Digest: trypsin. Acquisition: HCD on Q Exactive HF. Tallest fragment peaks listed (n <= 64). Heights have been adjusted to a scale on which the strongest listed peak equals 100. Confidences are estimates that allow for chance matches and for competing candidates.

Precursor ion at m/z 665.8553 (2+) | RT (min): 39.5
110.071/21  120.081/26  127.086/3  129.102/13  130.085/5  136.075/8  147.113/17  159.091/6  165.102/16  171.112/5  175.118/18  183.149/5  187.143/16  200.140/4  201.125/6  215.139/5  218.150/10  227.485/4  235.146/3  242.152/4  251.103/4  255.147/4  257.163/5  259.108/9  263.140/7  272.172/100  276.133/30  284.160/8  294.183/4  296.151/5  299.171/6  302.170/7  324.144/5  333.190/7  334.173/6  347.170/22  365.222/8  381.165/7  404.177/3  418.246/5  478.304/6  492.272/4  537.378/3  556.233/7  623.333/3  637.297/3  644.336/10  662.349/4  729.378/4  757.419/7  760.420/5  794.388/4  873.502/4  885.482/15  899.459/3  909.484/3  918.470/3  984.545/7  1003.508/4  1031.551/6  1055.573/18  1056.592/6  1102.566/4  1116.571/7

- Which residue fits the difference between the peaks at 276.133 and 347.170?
  The match is alanine (A): gap 71.037, residue mass 71.037.

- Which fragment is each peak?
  {"272.172": "y2", "276.133": "b2", "120.081": "Imm-F", "347.170": "b3", "1055.573": "y10", "175.118": "y1", "885.482": "y8", "644.336": "y6", "259.108": "b2-NH3", "757.419": "y7", "984.545": "y9", "201.125": "int. IS", "299.171": "int. QAV", "171.112": "int. AV", "242.152": "int. QI", "255.147": "y2-NH3"}

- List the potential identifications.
  FQAVQISGLDPR
Confidence in the match: near certain
Other possibilities: none found

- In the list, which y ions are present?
  y1, y2, y6, y7, y8, y9 and y10.

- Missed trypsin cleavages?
  The peptide contains none.

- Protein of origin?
  Peptide deformylase (PDF, F1N5S7), residues 186 to 197.